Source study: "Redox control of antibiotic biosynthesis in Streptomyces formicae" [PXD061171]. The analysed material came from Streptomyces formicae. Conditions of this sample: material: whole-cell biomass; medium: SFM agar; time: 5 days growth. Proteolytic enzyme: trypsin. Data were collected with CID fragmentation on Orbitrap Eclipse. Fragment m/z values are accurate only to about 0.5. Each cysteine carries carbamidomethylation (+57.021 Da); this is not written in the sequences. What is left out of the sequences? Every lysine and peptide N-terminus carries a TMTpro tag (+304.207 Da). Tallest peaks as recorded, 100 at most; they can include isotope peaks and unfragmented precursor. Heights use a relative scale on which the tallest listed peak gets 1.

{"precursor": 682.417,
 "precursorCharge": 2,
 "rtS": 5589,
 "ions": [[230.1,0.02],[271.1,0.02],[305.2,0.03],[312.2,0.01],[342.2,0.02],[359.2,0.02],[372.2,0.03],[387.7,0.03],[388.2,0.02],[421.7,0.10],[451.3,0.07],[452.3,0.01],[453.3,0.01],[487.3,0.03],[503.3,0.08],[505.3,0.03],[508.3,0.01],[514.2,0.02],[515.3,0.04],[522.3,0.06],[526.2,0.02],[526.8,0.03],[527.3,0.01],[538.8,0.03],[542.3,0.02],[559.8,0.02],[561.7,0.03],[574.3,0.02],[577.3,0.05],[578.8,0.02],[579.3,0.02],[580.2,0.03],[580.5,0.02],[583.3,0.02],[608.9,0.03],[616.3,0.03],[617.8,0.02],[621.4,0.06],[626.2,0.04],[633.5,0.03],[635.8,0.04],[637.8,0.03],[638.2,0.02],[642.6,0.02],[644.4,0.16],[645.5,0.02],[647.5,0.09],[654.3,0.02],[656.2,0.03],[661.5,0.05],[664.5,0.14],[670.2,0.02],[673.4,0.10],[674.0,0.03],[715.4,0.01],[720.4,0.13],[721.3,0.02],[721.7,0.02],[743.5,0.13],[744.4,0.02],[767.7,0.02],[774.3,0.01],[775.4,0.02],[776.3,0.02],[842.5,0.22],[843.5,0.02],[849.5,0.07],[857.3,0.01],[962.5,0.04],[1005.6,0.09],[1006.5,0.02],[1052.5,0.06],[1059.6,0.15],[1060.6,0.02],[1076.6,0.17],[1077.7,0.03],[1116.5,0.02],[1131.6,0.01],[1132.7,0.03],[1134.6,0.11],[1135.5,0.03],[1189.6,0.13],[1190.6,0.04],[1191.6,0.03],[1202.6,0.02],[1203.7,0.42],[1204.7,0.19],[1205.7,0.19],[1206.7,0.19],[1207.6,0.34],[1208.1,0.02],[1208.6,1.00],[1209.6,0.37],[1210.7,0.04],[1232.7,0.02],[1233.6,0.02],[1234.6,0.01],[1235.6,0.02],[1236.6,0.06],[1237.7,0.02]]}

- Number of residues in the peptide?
  9 amino acid residues.

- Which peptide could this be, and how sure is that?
  1. PLEVVYALR (0.99)

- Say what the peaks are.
  y2-NH3 at 271.1, y3-NH3 at 342.2, y3 at 359.2, a2 at 487.3, y4-NH3 at 505.3, b2 at 515.3, y4 at 522.3, y5 at 621.4, b3 at 644.4, b3 isotope at 645.5, prec-H2O^2 at 673.4, y6 at 720.4, y6 isotope at 721.3, b4 at 743.5, b4 isotope at 744.4, b5 at 842.5, b5 isotope at 843.5, y7 at 849.5, y8 at 962.5, b6 at 1005.6, b6 isotope at 1006.5, b7-NH3 at 1059.6, b7-NH3 isotope at 1060.6, b7 at 1076.6, b7 isotope at 1077.7, b8 at 1189.6, b8 isotope at 1190.6

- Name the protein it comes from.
  Uncharacterized protein (KY5_6407c, A0A291QJ05), residues 157 to 165.